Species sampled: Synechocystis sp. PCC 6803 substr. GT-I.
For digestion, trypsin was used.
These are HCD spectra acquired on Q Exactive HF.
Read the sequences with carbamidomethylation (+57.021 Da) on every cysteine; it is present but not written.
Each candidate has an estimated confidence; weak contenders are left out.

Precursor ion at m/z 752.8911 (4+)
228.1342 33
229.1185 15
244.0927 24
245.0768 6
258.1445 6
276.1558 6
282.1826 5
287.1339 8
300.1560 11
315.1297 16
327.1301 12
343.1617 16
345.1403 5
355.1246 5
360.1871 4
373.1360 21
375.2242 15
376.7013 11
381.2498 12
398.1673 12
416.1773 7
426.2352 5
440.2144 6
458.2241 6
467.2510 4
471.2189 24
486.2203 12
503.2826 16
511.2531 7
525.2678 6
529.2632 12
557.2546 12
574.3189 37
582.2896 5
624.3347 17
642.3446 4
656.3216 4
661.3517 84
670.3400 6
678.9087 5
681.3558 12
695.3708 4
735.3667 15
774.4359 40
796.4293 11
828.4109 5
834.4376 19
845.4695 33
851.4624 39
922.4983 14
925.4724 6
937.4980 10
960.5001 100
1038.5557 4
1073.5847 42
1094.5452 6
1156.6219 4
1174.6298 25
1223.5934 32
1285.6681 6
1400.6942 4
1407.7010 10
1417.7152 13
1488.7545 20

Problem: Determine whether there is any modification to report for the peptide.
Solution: Negative.

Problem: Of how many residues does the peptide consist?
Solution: A total of 29 residues.

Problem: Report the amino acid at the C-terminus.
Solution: Lysine (K)

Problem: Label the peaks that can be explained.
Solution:
276.1558 y_2 +EK
375.2242 y_3 +V
503.2826 y_4 +Q
574.3189 y_5 +A
661.3517 y_6 +S
774.4359 y_7 +L
845.4695 y_8 +A
960.5001 y_9 +D
1073.5847 y_10 +I
1174.6298 y_11 +T
1417.7152 y_13 +DQ
1488.7545 y_14 +A
228.1342 b_2 +NL
343.1617 b_3 +D
471.2189 b_4 +Q
681.3558 b_6 +PL
851.4624 b_8 +AV
922.4983 b_9 +A
1094.5452 b_11 +GD
1223.5934 b_12 +E
1407.7010 b_14 +LA
258.1445 y_2-H2O
1156.6219 y_11-H2O
1285.6681 y_12-NH3
1400.6942 y_13-NH3
735.3667 b_7-NH3
834.4376 b_8-NH3
229.1185 int. LD
244.0927 int. DQ
245.0768 int. DE
282.1826 int. PLA
287.1339 int. SAQ
300.1560 int. IAD
315.1297 int. ADQ
327.1301 int. DQT-H2O
345.1403 int. DQT
373.1360 int. AGDE
381.2498 int. PLAV
416.1773 int. ADQT
458.2241 int. DQTI

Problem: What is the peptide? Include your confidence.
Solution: NLDQPLAVAGDELAIADQTIDALSAQVEK (near certain)

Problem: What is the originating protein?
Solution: Putative methyl-accepting chemotaxis protein sll0041 (sll0041, Q55445), residues 286 to 314.

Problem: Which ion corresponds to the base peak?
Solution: Identity of m/z 960.5001: y_9 - the last 9 residues (DALSAQVEK), charge 1+.

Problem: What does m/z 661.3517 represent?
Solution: Assignment for m/z 661.3517: y_6, i.e. the last 6 residues (SAQVEK), charge 1+.